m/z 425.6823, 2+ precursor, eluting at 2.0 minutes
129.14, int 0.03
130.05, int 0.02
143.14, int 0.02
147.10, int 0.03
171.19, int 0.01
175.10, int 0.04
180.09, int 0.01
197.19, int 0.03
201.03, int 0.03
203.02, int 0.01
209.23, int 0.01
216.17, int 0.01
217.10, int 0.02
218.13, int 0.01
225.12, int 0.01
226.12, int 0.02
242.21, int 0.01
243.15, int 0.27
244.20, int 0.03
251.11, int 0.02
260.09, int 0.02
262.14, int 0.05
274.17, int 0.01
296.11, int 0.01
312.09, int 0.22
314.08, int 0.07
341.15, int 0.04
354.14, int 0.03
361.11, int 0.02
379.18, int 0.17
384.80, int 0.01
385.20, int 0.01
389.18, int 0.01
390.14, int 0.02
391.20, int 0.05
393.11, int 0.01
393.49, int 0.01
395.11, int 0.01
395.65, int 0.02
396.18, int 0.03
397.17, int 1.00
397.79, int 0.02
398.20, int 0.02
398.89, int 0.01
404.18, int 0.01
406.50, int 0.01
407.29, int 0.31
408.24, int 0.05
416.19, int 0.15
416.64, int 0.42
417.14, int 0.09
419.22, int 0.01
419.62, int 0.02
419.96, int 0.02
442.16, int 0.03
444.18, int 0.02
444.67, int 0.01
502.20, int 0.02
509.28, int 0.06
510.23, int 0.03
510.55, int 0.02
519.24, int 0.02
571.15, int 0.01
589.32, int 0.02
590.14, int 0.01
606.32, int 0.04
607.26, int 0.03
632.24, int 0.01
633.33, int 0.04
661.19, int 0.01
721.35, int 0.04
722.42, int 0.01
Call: EAMQEDK - 99%
Modifications: none | Intensity explained: 21% | Bonds covered: 6 of 6 | Protein: SAM domain-containing protein (AB1Y20_010210, A0AB34K6Q6) | Protein positions: 147-153 | Taxon: Prymnesium parvum | Measured neutral mass: 849.350 Da
Explained peaks: y1 +K at 147.10, y2 +D at 262.14, y3 +E at 391.20, y4 +Q at 519.24, y4 2+ at 260.09, y6 +AM at 721.35, b2 +EA at 201.03, b5 +MQE at 589.32, y1-H2O at 129.14, y5-NH3 at 633.33, b3-H2O at 314.08, b4-H2O at 442.16, prec-H2O 2+ at 416.64, y6 M+1 at 722.42

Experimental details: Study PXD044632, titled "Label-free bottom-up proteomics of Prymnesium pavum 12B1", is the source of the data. Species: Prymnesium parvum. Sample conditions: strain: 12B1; material: lyophilized cell pellet; extract: tryptic peptides (urea/SDS lysate). Protein cleavage by trypsin. Tandem mass spectra were obtained on Orbitrap Fusion by means of CID fragmentation. Fragments were measured at unit resolution, so match them within 0.5 m/z.